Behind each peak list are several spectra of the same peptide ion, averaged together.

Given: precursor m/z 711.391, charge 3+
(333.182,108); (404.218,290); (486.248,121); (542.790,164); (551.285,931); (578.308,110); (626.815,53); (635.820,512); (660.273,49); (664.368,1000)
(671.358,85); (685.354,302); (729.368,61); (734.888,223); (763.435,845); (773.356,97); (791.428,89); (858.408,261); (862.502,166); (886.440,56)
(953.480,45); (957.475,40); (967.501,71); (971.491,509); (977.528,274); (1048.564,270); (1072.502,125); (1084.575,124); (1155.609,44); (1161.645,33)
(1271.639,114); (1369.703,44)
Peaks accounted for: 333.182 (y3 +TGR), 404.218 (y4 +A), 551.285 (y5 +F), 664.368 (y6 +L), 763.435 (y7 +V), 862.502 (y8 +V), 977.528 (y9 +D), 1048.564 (y10 +A), 1161.645 (y11 +I), 967.501 (y18(2+)), 729.368 (b7), 858.408 (b8 +E), 971.491 (b9 +L), 486.248 (b9(2+)), 1084.575 (b10 +I), 542.790 (b10(2+)), 1155.609 (b11 +A), 578.308 (b11(2+)), 635.820 (b12(2+) +D), 1369.703 (b13 +V), 685.354 (b13(2+)), 734.888 (b14(2+) +V), 791.428 (b15(2+) +L), 953.480 (b9-H2O), 626.815 (b12-H2O(2+))
Possible peptides:
#1 VVTDKGEELIADVVLFATGR: high, 99%
Chemical formula: C95H158N24O31
Calculated mass: 2131.1525 Da
Backbone bonds with an ion: 12 of 19

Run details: The biological material was derived from Zea mays. Spectra were acquired by CID fragmentation.